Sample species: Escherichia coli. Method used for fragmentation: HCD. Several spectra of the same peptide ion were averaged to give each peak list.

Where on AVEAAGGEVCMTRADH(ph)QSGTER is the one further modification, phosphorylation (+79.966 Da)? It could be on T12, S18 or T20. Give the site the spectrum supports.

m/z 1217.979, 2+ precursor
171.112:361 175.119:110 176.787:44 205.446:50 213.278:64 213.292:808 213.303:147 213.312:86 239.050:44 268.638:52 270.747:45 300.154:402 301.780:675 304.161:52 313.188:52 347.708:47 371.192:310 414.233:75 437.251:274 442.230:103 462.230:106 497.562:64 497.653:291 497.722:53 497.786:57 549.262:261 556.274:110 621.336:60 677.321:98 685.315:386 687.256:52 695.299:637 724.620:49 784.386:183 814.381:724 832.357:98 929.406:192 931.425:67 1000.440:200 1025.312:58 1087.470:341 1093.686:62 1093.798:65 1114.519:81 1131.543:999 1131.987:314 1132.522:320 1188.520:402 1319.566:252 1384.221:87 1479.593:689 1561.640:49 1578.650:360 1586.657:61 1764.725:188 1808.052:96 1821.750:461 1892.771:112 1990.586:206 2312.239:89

T12, not S18, is consistent with y5 at 549.262 and y6 at 677.321. The fragment evidence, y4 at 462.230, y5 at 549.262 and y6 at 677.321, agrees with T12 but not with T20. T12 is the modified position, so the peptide reads AVEAAGGEVCMT(ph)RADH(ph)QSGTER.

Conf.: 0.98
Peak labels: 300.154 -> b3 | 685.315 -> b8 | 171.112 -> b2 | 371.192 -> b4 | 549.262 -> y5 | 784.386 -> b9 | 175.119 -> y1 | 556.274 -> b7 | 462.230 -> y4 | 442.230 -> b5 | 677.321 -> y6 | 414.233 -> a5 | 304.161 -> y2